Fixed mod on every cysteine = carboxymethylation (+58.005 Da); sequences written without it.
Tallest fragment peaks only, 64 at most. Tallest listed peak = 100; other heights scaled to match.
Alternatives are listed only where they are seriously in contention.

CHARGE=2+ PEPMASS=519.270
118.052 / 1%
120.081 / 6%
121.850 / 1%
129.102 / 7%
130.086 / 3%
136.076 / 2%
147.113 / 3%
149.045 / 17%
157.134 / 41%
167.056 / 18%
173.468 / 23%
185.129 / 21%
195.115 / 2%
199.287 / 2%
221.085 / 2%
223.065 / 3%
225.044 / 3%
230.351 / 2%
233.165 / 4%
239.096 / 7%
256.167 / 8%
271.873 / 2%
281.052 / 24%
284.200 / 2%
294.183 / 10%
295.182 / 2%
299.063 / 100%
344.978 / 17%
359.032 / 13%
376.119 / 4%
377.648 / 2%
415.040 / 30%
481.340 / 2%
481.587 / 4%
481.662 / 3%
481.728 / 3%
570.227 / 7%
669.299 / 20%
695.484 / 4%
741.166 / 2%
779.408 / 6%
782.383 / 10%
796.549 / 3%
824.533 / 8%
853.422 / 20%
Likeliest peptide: ALAIVCDFK
Confidence in the match: 99%
PTMs: only the fixed ones
Elemental formula: C47H76N10O14S
Explained intensity: 34%
Backbone bonds with an ion: 6 of 8
Protein: Serine/threonine-protein kinase MRCK alpha (CDC42BPA, Q5VT25)
Location: 1104-1112
Protein's organism: Homo sapiens
Residues whose order the peaks leave open: A1-L2, C6-D7
Matched peaks:
  157.134 a(2)
  185.129 b(2)
  853.422 y(7)
  669.299 y(5)
  782.383 y(6)
  294.183 y(2)
  256.167 b(3)
  570.227 y(4)
  129.102 y(1)-H2O
  120.081 imm(F)
  376.119 internal VCD
  147.113 y(1)
  130.086 y(1)-NH3
  284.200 internal AIV

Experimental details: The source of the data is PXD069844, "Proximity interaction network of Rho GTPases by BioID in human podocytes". The analysed material came from Homo sapiens. Experimental condition: material: immortalized podocytes, streptavidin pulldown; treatment: BioID bait Rac1; genotype: nucleotide-free mutant. Protein cleavage by trypsin. The spectra were recorded on Orbitrap Fusion.